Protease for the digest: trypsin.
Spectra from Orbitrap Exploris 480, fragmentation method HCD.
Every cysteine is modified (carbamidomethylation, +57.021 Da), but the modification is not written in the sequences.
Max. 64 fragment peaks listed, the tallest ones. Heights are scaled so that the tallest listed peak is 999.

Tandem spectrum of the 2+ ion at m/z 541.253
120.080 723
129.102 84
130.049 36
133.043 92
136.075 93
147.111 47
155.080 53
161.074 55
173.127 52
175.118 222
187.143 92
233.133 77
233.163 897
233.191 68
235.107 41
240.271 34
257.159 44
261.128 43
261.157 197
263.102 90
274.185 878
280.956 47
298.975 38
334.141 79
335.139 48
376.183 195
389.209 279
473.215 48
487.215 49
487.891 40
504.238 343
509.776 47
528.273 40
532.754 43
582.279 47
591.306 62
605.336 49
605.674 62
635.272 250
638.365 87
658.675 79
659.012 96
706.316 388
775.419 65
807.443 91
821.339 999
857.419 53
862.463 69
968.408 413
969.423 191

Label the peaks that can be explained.
175.118 -> y1, 274.185 -> y2, 389.209 -> y3, 504.238 -> y4, 635.272 -> y5, 706.316 -> y6, 821.339 -> y7, 968.408 -> y8, 261.157 -> b2, 376.183 -> b3, 257.159 -> y2-NH3, 487.215 -> y4-NH3, 233.163 -> a2, 235.107 -> internal-FD-CO, 263.102 -> internal-FD, 120.080 -> imm F

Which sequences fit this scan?
IFDAMN[Deamidated]DVR, high